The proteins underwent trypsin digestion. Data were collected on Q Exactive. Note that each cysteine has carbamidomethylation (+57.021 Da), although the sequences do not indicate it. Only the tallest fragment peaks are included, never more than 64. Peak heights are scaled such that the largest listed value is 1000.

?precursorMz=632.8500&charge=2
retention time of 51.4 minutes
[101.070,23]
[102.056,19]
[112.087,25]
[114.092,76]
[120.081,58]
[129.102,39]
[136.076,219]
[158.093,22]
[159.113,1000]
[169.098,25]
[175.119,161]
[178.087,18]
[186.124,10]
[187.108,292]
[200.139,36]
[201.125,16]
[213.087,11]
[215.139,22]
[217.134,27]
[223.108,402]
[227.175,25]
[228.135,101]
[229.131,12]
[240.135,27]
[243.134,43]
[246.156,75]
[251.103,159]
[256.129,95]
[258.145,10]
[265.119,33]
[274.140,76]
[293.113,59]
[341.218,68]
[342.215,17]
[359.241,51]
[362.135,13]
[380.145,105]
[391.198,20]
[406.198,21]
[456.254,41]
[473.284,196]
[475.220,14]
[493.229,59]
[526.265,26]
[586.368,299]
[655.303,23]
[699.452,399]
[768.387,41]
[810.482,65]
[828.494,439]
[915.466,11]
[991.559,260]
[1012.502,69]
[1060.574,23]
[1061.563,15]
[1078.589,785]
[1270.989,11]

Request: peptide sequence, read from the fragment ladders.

Neutral mass 1263.685 Da (precursor m/z 632.8500, 2+).

Reading the y ions from the C-terminus, with water plus a proton (19.018) as the start:
y1 175.119: +156.101 = R
y2 246.156: +71.037 = A
y3 359.241: +113.085 = L/I
y4 473.284: +114.043 = N
y5 586.368: +113.084 = L/I
y6 699.452: +113.084 = L/I
y7 828.494: +129.042 = E
y8 991.559: +163.065 = Y
y9 1078.589: +87.030 = S
Delta mass, final y ion to intact peptide (MH+): 186.10 = maybe S + V; order not shown

Starting from a proton (1.007), the b series reads from the N-terminus:
b2 187.108: +186.101 = maybe S + V; order not shown
b3 274.140: +87.032 = S

The steps fix [186.101 Da]SYELLNLAR, where a mass stands for residues that they leave open. I and L are not distinguished.

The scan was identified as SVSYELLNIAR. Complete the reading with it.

The gap of 186.101 is SV, calculated 186.100.
Whole peptide: calculated 1263.682 Da, measured 1263.685.

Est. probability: 99%
Fragment annotation: E immonium at 102.056; R-NH3 immonium at 112.087; Y immonium at 136.076; y1-NH3 at 158.093; a2 at 159.113; b2-H2O at 169.098; y1 at 175.119; b2 at 187.108; int(LN-CO) at 200.139; int(EL-CO) at 215.139; int(SY-CO) at 223.108; int(LL) at 227.175; int(LN) at 228.135; y2-NH3 at 229.131; int(EL) at 243.134; y2 at 246.156; int(SY) at 251.103; b3-H2O at 256.129; int(YE-CO) at 265.119; b3 at 274.140; int(YE) at 293.113; int(LLN) at 341.218; y3-NH3 at 342.215; y3 at 359.241; int(SYE-H2O) at 362.135; int(SYE) at 380.145; int(YEL) at 406.198; y4-NH3 at 456.254; y4 at 473.284; int(SYEL) at 493.229; y5 at 586.368; y6 at 699.452; y7-H2O at 810.482; y7 at 828.494; y8 at 991.559; y9-H2O at 1060.574; y9-NH3 at 1061.563; y9 at 1078.589